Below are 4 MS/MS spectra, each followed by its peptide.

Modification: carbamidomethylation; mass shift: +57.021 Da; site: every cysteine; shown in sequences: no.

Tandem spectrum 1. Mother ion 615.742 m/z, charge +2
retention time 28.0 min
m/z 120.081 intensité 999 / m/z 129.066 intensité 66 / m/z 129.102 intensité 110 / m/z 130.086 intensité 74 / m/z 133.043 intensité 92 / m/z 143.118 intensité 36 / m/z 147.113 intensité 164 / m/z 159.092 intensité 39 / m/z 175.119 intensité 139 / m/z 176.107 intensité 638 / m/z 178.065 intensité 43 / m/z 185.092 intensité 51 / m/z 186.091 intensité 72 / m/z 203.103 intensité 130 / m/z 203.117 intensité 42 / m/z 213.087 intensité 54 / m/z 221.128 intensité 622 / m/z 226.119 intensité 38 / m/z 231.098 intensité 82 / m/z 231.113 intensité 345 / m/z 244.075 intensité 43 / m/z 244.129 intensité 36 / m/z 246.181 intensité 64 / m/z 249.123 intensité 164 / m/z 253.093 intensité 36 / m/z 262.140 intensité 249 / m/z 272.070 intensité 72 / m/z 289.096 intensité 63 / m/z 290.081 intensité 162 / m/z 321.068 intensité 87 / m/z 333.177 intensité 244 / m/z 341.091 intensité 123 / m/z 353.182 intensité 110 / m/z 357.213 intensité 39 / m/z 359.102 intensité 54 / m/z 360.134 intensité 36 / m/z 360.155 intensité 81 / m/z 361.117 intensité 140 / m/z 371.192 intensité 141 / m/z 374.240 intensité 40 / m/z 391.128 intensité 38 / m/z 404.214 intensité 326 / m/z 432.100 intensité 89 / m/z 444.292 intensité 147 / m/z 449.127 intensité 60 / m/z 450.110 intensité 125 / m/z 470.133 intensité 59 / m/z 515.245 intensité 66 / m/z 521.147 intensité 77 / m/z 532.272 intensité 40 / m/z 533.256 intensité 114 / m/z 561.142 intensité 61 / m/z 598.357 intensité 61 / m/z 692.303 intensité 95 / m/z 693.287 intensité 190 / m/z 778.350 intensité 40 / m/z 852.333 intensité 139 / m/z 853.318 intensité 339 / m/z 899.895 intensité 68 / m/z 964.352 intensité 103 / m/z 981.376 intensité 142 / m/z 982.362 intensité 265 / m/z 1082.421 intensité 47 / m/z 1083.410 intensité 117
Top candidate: FTECCQ(+0.98)AADK, near certain
Theoretical neutral mass: 1229.4693 Da
Identified fragments:
m/z 120.081 intensité 999 "imm. F" / m/z 129.066 intensité 66 "?" / m/z 129.102 intensité 110 "y1-H2O" / m/z 130.086 intensité 74 "y1-NH3" / m/z 133.043 intensité 92 "imm. C(cam)" / m/z 143.118 intensité 36 "?" / m/z 147.113 intensité 164 "y1" / m/z 159.092 intensité 39 "?" / m/z 175.119 intensité 139 "?" / m/z 176.107 intensité 638 "?" / m/z 178.065 intensité 43 "?" / m/z 185.092 intensité 51 "?" / m/z 186.091 intensité 72 "?" / m/z 203.103 intensité 130 "internal TE-CO" / m/z 203.117 intensité 42 "?" / m/z 213.087 intensité 54 "internal TE-H2O" / m/z 221.128 intensité 622 "a2" / m/z 226.119 intensité 38 "?" / m/z 231.098 intensité 82 "internal TE" / m/z 231.113 intensité 345 "b2-H2O" / m/z 244.075 intensité 43 "?" / m/z 244.129 intensité 36 "y2-H2O" / m/z 246.181 intensité 64 "?" / m/z 249.123 intensité 164 "b2" / m/z 253.093 intensité 36 "?" / m/z 262.140 intensité 249 "y2" / m/z 272.070 intensité 72 "internal EC-H2O" / m/z 289.096 intensité 63 "?" / m/z 290.081 intensité 162 "internal EC" / m/z 321.068 intensité 87 "internal CC" / m/z 333.177 intensité 244 "y3" / m/z 341.091 intensité 123 "?" / m/z 353.182 intensité 110 "?" / m/z 357.213 intensité 39 "?" / m/z 359.102 intensité 54 "?" / m/z 360.134 intensité 36 "?" / m/z 360.155 intensité 81 "b3-H2O" / m/z 361.117 intensité 140 "internal CQ(+0.98)A" / m/z 371.192 intensité 141 "?" / m/z 374.240 intensité 40 "?" / m/z 391.128 intensité 38 "internal TEC" / m/z 404.214 intensité 326 "y4" / m/z 432.100 intensité 89 "internal ECC-H2O" / m/z 444.292 intensité 147 "?" / m/z 449.127 intensité 60 "?" / m/z 450.110 intensité 125 "internal ECC" / m/z 470.133 intensité 59 "?" / m/z 515.245 intensité 66 "y5-H2O" / m/z 521.147 intensité 77 "internal CCQ(+0.98)A" / m/z 532.272 intensité 40 "?" / m/z 533.256 intensité 114 "y5" / m/z 561.142 intensité 61 "?" / m/z 598.357 intensité 61 "?" / m/z 692.303 intensité 95 "?" / m/z 693.287 intensité 190 "y6" / m/z 778.350 intensité 40 "?" / m/z 852.333 intensité 139 "?" / m/z 853.318 intensité 339 "y7" / m/z 899.895 intensité 68 "?" / m/z 964.352 intensité 103 "y8-H2O" / m/z 981.376 intensité 142 "?" / m/z 982.362 intensité 265 "y8" / m/z 1082.421 intensité 47 "?" / m/z 1083.410 intensité 117 "y9"

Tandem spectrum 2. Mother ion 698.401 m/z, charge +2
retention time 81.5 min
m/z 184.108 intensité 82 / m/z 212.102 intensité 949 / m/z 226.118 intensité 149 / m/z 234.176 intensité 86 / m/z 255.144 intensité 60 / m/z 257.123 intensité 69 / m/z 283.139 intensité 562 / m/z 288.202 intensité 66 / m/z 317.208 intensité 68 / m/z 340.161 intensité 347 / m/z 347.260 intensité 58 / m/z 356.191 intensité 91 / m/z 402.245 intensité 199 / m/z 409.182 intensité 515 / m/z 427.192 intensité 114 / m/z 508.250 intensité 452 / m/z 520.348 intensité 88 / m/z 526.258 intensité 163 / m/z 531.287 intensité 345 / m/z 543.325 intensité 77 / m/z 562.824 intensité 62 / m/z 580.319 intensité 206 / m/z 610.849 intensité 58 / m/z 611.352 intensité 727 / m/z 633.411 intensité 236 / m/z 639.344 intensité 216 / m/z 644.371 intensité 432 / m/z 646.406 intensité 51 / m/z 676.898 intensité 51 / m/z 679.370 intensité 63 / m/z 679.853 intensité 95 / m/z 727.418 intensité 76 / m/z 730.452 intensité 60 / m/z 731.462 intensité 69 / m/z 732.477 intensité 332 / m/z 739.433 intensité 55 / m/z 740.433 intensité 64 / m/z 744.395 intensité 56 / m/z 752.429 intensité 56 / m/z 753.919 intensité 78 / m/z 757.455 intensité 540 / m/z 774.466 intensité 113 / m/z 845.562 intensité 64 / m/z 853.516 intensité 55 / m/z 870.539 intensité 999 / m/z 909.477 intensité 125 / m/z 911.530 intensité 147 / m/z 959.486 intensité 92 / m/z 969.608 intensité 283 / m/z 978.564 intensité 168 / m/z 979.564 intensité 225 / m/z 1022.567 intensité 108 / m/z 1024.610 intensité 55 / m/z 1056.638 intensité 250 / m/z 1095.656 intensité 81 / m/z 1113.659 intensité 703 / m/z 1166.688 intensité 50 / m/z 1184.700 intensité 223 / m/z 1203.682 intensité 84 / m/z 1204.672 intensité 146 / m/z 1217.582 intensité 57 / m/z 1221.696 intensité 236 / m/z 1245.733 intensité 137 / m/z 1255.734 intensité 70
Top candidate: (+43.01)-PAAGSVILLENLR, near certain
Theoretical neutral mass: 1394.7882 Da
Identified fragments:
m/z 184.108 intensité 82 "a2" / m/z 212.102 intensité 949 "b2" / m/z 226.118 intensité 149 "?" / m/z 234.176 intensité 86 "?" / m/z 255.144 intensité 60 "a3" / m/z 257.123 intensité 69 "?" / m/z 283.139 intensité 562 "b3" / m/z 288.202 intensité 66 "y2" / m/z 317.208 intensité 68 "?" / m/z 340.161 intensité 347 "b4" / m/z 347.260 intensité 58 "?" / m/z 356.191 intensité 91 "?" / m/z 402.245 intensité 199 "y3" / m/z 409.182 intensité 515 "b5-H2O" / m/z 427.192 intensité 114 "b5" / m/z 508.250 intensité 452 "b6-H2O" / m/z 520.348 intensité 88 "?" / m/z 526.258 intensité 163 "b6" / m/z 531.287 intensité 345 "y4" / m/z 543.325 intensité 77 "?" / m/z 562.824 intensité 62 "?" / m/z 580.319 intensité 206 "?" / m/z 610.849 intensité 58 "?" / m/z 611.352 intensité 727 "a7" / m/z 633.411 intensité 236 "?" / m/z 639.344 intensité 216 "b7" / m/z 644.371 intensité 432 "y5" / m/z 646.406 intensité 51 "?" / m/z 676.898 intensité 51 "?" / m/z 679.370 intensité 63 "?" / m/z 679.853 intensité 95 "?" / m/z 727.418 intensité 76 "?" / m/z 730.452 intensité 60 "?" / m/z 731.462 intensité 69 "?" / m/z 732.477 intensité 332 "?" / m/z 739.433 intensité 55 "?" / m/z 740.433 intensité 64 "y6-NH3" / m/z 744.395 intensité 56 "?" / m/z 752.429 intensité 56 "b8" / m/z 753.919 intensité 78 "?" / m/z 757.455 intensité 540 "y6" / m/z 774.466 intensité 113 "?" / m/z 845.562 intensité 64 "?" / m/z 853.516 intensité 55 "y7-NH3" / m/z 870.539 intensité 999 "y7" / m/z 909.477 intensité 125 "?" / m/z 911.530 intensité 147 "?" / m/z 959.486 intensité 92 "?" / m/z 969.608 intensité 283 "y8" / m/z 978.564 intensité 168 "?" / m/z 979.564 intensité 225 "?" / m/z 1022.567 intensité 108 "?" / m/z 1024.610 intensité 55 "?" / m/z 1056.638 intensité 250 "y9" / m/z 1095.656 intensité 81 "y10-H2O" / m/z 1113.659 intensité 703 "y10" / m/z 1166.688 intensité 50 "y11-H2O" / m/z 1184.700 intensité 223 "y11" / m/z 1203.682 intensité 84 "?" / m/z 1204.672 intensité 146 "?" / m/z 1217.582 intensité 57 "?" / m/z 1221.696 intensité 236 "?" / m/z 1245.733 intensité 137 "?" / m/z 1255.734 intensité 70 "y12"

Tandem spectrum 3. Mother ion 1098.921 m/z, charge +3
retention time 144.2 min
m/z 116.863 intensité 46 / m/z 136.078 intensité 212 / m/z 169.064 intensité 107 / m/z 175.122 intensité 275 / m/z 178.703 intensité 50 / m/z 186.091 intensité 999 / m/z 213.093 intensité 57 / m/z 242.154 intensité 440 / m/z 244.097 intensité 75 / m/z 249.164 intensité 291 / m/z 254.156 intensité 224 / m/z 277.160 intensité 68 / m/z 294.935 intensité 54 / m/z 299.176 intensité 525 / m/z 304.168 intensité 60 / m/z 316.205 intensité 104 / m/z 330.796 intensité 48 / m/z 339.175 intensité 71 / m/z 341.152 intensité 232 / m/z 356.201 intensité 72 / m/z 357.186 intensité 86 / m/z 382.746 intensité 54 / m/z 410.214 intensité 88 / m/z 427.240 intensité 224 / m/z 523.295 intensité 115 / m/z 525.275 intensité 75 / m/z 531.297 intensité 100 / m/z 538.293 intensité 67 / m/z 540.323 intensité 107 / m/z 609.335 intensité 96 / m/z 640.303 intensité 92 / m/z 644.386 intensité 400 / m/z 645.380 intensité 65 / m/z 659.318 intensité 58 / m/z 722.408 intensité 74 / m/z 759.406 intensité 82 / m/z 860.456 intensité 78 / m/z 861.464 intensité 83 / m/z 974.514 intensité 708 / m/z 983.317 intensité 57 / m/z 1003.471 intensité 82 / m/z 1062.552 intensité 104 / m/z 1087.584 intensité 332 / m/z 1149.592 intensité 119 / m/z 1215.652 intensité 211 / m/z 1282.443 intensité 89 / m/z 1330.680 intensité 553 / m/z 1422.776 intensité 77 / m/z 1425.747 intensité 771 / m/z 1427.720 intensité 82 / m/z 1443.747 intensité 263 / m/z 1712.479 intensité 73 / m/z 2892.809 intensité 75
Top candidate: (+43.01)-GNTELINDRLKKANLQIDQINTDLNLER, very likely
Theoretical neutral mass: 3293.7328 Da
Identified fragments:
m/z 116.863 intensité 46 "?" / m/z 136.078 intensité 212 "?" / m/z 169.064 intensité 107 "?" / m/z 175.122 intensité 275 "y1" / m/z 178.703 intensité 50 "?" / m/z 186.091 intensité 999 "?" / m/z 213.093 intensité 57 "?" / m/z 242.154 intensité 440 "?" / m/z 244.097 intensité 75 "?" / m/z 249.164 intensité 291 "?" / m/z 254.156 intensité 224 "?" / m/z 277.160 intensité 68 "?" / m/z 294.935 intensité 54 "?" / m/z 299.176 intensité 525 "internal ANL" / m/z 304.168 intensité 60 "y2" / m/z 316.205 intensité 104 "?" / m/z 330.796 intensité 48 "?" / m/z 339.175 intensité 71 "?" / m/z 341.152 intensité 232 "?" / m/z 356.201 intensité 72 "?" / m/z 357.186 intensité 86 "?" / m/z 382.746 intensité 54 "?" / m/z 410.214 intensité 88 "?" / m/z 427.240 intensité 224 "?" / m/z 523.295 intensité 115 "?" / m/z 525.275 intensité 75 "?" / m/z 531.297 intensité 100 "y4" / m/z 538.293 intensité 67 "?" / m/z 540.323 intensité 107 "?" / m/z 609.335 intensité 96 "?" / m/z 640.303 intensité 92 "?" / m/z 644.386 intensité 400 "y5" / m/z 645.380 intensité 65 "?" / m/z 659.318 intensité 58 "?" / m/z 722.408 intensité 74 "?" / m/z 759.406 intensité 82 "y6" / m/z 860.456 intensité 78 "y7" / m/z 861.464 intensité 83 "y7 isotope" / m/z 974.514 intensité 708 "y8" / m/z 983.317 intensité 57 "?" / m/z 1003.471 intensité 82 "?" / m/z 1062.552 intensité 104 "?" / m/z 1087.584 intensité 332 "y9" / m/z 1149.592 intensité 119 "?" / m/z 1215.652 intensité 211 "y10" / m/z 1282.443 intensité 89 "?" / m/z 1330.680 intensité 553 "y11" / m/z 1422.776 intensité 77 "?" / m/z 1425.747 intensité 771 "y12-H2O" / m/z 1427.720 intensité 82 "?" / m/z 1443.747 intensité 263 "y12" / m/z 1712.479 intensité 73 "?" / m/z 2892.809 intensité 75 "?"

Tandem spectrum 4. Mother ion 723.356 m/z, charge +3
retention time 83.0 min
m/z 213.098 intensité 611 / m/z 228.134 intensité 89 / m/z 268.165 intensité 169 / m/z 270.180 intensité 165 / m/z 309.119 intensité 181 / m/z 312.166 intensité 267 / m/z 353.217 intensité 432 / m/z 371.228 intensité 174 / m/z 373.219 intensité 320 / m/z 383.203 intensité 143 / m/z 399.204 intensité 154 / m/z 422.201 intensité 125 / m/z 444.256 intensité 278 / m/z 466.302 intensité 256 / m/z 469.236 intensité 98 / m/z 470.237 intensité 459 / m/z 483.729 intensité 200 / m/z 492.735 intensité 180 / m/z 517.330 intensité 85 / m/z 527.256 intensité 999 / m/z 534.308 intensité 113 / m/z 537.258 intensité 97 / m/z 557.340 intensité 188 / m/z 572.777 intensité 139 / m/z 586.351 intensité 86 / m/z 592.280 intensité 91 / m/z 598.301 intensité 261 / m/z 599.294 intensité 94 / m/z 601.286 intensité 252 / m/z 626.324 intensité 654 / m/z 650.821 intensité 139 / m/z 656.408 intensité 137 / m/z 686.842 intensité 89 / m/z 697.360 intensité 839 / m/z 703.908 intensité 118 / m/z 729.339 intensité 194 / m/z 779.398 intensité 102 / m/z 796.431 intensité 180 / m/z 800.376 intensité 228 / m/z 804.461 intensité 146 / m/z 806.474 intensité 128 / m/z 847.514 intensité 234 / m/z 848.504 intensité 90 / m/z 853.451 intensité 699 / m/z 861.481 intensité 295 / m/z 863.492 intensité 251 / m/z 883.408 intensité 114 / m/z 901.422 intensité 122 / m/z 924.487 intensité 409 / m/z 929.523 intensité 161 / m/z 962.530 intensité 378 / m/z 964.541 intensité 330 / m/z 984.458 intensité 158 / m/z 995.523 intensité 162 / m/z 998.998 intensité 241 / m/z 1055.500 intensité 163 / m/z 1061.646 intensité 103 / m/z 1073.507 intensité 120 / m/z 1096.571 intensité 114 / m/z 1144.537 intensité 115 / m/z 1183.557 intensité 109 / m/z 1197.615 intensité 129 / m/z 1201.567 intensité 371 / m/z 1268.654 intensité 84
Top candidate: (+43.01)-QPGLMAQMATTAAGVAVGSAVGH, near certain
Theoretical neutral mass: 2167.0514 Da
Identified fragments:
m/z 213.098 intensité 611 "y2" / m/z 228.134 intensité 89 "internal AGV" / m/z 268.165 intensité 169 "internal PGL" / m/z 270.180 intensité 165 "internal VAV" / m/z 309.119 intensité 181 "b3-NH3" / m/z 312.166 intensité 267 "y3" / m/z 353.217 intensité 432 "?" / m/z 371.228 intensité 174 "?" / m/z 373.219 intensité 320 "?" / m/z 383.203 intensité 143 "y4" / m/z 399.204 intensité 154 "internal PGLM" / m/z 422.201 intensité 125 "b4-NH3" / m/z 444.256 intensité 278 "?" / m/z 466.302 intensité 256 "?" / m/z 469.236 intensité 98 "?" / m/z 470.237 intensité 459 "y5" / m/z 483.729 intensité 200 "?" / m/z 492.735 intensité 180 "?" / m/z 517.330 intensité 85 "?" / m/z 527.256 intensité 999 "y6" / m/z 534.308 intensité 113 "?" / m/z 537.258 intensité 97 "?" / m/z 557.340 intensité 188 "?" / m/z 572.777 intensité 139 "?" / m/z 586.351 intensité 86 "?" / m/z 592.280 intensité 91 "?" / m/z 598.301 intensité 261 "internal PGLMAQ" / m/z 599.294 intensité 94 "?" / m/z 601.286 intensité 252 "?" / m/z 626.324 intensité 654 "y7" / m/z 650.821 intensité 139 "?" / m/z 656.408 intensité 137 "?" / m/z 686.842 intensité 89 "?" / m/z 697.360 intensité 839 "y8" / m/z 703.908 intensité 118 "?" / m/z 729.339 intensité 194 "?" / m/z 779.398 intensité 102 "?" / m/z 796.431 intensité 180 "y9" / m/z 800.376 intensité 228 "?" / m/z 804.461 intensité 146 "?" / m/z 806.474 intensité 128 "?" / m/z 847.514 intensité 234 "?" / m/z 848.504 intensité 90 "?" / m/z 853.451 intensité 699 "y10" / m/z 861.481 intensité 295 "?" / m/z 863.492 intensité 251 "?" / m/z 883.408 intensité 114 "?" / m/z 901.422 intensité 122 "?" / m/z 924.487 intensité 409 "y11" / m/z 929.523 intensité 161 "?" / m/z 962.530 intensité 378 "?" / m/z 964.541 intensité 330 "?" / m/z 984.458 intensité 158 "?" / m/z 995.523 intensité 162 "y12" / m/z 998.998 intensité 241 "y22++" / m/z 1055.500 intensité 163 "?" / m/z 1061.646 intensité 103 "?" / m/z 1073.507 intensité 120 "?" / m/z 1096.571 intensité 114 "y13" / m/z 1144.537 intensité 115 "?" / m/z 1183.557 intensité 109 "?" / m/z 1197.615 intensité 129 "y14" / m/z 1201.567 intensité 371 "?" / m/z 1268.654 intensité 84 "y15"

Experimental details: organism=Homo sapiens. Precursor fragmentation: HCD.